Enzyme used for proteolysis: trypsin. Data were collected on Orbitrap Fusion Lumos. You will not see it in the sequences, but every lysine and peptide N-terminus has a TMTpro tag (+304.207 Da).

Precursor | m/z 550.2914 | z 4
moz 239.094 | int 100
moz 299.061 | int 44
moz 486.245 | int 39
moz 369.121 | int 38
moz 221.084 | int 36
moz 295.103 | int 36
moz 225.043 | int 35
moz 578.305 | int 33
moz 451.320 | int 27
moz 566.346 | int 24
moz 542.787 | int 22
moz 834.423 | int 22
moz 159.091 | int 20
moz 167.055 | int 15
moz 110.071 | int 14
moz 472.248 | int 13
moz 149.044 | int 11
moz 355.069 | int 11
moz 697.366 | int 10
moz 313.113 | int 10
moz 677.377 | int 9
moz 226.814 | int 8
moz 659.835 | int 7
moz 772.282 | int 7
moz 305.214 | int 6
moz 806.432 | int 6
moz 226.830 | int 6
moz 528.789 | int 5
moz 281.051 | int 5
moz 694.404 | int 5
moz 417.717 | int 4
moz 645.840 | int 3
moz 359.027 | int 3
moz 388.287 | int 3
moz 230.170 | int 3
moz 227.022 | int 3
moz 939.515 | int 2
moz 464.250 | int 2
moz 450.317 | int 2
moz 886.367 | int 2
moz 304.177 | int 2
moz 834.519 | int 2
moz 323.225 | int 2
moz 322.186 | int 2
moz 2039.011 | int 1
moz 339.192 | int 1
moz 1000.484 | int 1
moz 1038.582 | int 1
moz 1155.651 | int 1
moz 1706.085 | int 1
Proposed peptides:
#1 MNFHHLAYWQDK | 0.99
Modified residues: only the fixed ones; Chemical formula: C90[13C]14H150N22[15N]4O24S; Intensity explained: 38%; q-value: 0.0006; Measured neutral mass: 2197.136 Da; Residues whose order the peaks leave open: M1-F3
Marked peaks: [(110.071, "Imm-H"), (159.091, "Imm-W"), (305.214, "whole tag"), (322.186, "internal HLA"), (339.192, "y3-NH3 2+"), (417.717, "b4 2+"), (451.320, "y1"), (486.245, "b5 2+"), (542.787, "b6 2+"), (566.346, "y2"), (578.305, "b7 2+"), (659.835, "b8 2+"), (677.377, "y3-NH3"), (694.404, "y3"), (697.366, "b3"), (806.432, "a4"), (834.423, "b4")]